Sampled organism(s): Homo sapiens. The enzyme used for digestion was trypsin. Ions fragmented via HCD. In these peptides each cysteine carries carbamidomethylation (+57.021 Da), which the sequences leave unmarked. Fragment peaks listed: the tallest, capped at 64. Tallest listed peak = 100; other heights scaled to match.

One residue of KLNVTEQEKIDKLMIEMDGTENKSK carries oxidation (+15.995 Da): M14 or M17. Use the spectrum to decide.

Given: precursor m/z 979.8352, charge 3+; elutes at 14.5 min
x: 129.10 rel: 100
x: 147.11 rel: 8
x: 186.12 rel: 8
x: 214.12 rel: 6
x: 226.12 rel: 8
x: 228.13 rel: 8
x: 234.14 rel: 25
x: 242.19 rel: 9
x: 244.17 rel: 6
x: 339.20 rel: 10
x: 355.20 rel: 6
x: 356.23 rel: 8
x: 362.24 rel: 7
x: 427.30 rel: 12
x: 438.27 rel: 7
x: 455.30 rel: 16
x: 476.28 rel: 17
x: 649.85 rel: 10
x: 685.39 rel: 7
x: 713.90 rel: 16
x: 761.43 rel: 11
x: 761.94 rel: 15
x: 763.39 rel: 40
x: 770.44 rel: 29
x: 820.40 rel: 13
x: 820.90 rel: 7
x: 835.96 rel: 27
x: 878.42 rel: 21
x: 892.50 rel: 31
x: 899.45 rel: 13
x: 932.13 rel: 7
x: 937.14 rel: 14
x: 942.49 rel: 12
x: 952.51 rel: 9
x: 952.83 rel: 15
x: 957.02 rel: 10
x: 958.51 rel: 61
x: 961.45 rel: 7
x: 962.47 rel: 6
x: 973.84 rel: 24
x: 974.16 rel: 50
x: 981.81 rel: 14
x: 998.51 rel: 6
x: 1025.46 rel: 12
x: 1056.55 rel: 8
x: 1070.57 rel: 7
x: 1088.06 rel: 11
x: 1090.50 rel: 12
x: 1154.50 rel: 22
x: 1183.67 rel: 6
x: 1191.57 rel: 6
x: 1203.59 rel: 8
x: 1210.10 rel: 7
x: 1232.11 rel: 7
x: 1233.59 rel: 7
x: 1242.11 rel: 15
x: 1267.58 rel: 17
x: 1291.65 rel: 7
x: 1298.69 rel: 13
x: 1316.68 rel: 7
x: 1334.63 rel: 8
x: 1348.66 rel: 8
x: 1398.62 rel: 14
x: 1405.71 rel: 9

The assignment to M17 agrees with b14²⁺ at 835.96, b15²⁺ at 892.50 and y10 at 1154.50, while the assignment to M14 does not. The modification is located at M17, i.e. KLNVTEQEKIDKLMIEM[Oxidation]DGTENKSK.

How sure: 99%
Fragment annotation:
* 129.10 = y1-H2O
* 147.11 = y1
* 186.12 = NV-CO internal
* 214.12 = NV internal
* 228.13 = LN internal
* 234.14 = y2
* 242.19 = b2
* 339.20 = b3-NH3
* 356.23 = b3
* 362.24 = y3
* 427.30 = a4
* 438.27 = b4-NH3
* 455.30 = b4
* 476.28 = y4
* 649.85 = b11²⁺
* 685.39 = b6
* 713.90 = b12²⁺
* 761.43 = b13-H2O²⁺
* 761.94 = b13-H2O²⁺ M+1
* 763.39 = y7
* 770.44 = b13²⁺
* 820.40 = y14²⁺
* 835.96 = b14²⁺
* 878.42 = y8
* 892.50 = b15²⁺
* 899.45 = y23³⁺
* 937.14 = y24³⁺
* 942.49 = b8
* 957.02 = b16²⁺
* 958.51 = precursor-CH4SO³⁺
* 973.84 = precursor-H2O³⁺
* 974.16 = precursor-NH3³⁺
* 998.51 = y17²⁺
* 1025.46 = y9
* 1070.57 = b9
* 1088.06 = b18²⁺
* 1090.50 = y10-CH4SO
* 1154.50 = y10
* 1183.67 = b10
* 1191.57 = y20²⁺
* 1203.59 = y11-CH4SO
* 1210.10 = y21-CH4SO²⁺
* 1233.59 = y21-NH3²⁺
* 1242.11 = y21²⁺
* 1267.58 = y11
* 1291.65 = y22²⁺
* 1298.69 = b11
* 1334.63 = y12-CH4SO
* 1348.66 = y23²⁺
* 1398.62 = y12